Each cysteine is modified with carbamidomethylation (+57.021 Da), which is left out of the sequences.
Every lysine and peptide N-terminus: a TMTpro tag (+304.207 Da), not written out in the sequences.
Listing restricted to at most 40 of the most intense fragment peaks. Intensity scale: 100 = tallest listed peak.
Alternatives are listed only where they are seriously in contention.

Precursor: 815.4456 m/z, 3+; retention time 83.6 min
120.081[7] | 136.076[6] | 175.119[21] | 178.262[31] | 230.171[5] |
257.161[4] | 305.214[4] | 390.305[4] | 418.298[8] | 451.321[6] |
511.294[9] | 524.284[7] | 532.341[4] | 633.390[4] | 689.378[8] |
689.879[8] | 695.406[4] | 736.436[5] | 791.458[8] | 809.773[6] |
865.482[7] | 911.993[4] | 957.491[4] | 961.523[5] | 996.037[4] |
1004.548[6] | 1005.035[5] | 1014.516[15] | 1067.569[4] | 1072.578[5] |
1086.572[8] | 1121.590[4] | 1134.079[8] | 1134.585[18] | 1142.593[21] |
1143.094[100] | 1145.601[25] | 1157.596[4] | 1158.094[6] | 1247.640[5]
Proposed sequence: INTSAFELNEREIVSYVR [99%]
Elemental formula: C102[13C]7H175N27[15N]2O34; Cleavages seen: 10 of 17; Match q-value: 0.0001; Organism: Mus musculus; Measured neutral mass: 2443.315 Da; Order not fixed by the main ion series: S4-A5, F6-E7, L8-E10, I13-V14, S15-V17
Identified fragments:
- y1, 175.119
- y4, 524.284
- y6, 736.436
- y7, 865.482
- y8^2, 511.294
- y11^2, 689.378
- b1, 418.298
- b2, 532.341
- b3, 633.390
- b5, 791.458
- b7, 1067.569
- y2-NH3, 257.161
- y10-NH3, 1247.640
- a1, 390.305
- prec-NH3^3, 809.773
- imm. F, 120.081
- imm. Y, 136.076
- whole tag, 305.214
- y11^2 M+1, 689.879

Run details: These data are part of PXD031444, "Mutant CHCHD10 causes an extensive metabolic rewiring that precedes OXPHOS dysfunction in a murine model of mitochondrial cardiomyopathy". organism=Mus musculus. The sample: material: heart. Protease used: trypsin. Instrument: Orbitrap Fusion Lumos; fragmentation: HCD.